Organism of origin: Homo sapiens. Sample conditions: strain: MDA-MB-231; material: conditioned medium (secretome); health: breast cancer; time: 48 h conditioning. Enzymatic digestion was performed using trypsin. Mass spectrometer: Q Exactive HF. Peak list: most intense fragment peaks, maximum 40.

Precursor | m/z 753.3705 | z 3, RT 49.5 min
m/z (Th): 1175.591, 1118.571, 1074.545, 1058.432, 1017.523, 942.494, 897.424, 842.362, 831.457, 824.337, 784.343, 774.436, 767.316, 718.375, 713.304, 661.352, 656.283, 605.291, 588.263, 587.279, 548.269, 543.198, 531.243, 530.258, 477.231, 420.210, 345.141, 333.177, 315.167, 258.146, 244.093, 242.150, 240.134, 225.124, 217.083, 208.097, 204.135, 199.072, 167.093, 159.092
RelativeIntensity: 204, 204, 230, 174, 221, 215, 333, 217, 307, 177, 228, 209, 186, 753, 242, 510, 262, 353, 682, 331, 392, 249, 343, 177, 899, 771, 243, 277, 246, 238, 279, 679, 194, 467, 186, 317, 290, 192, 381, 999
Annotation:
mz,ion
204.135,y1 +K(cam)
333.177,y2 +E
167.093,y2 2+
420.210,y3 +S
477.231,y4 +G
605.291,y5 +Q
718.375,y6 +L
831.457,y7 +L
1074.545,y9 +DQ
1175.591,y10 +T
242.150,b2 +LQ
784.343,b7
897.424,b8 +L
315.167,y2-H2O
587.279,y5-H2O
588.263,y5-NH3
942.494,y8-NH3
225.124,b2-NH3
767.316,b7-NH3
199.072,int(TD-H2O)
217.083,int(TD)
244.093,int(DQ)
345.141,int(TDQ)
159.092,imm. W
Proposed sequence: LQSGTHC(cam)LWTDQLLQGSEK(cam) (55%) / LQSGTHC(cam)LWTDQLLQGSE(cam)K (20%) / other (25%)
The site of the modification is ambiguous.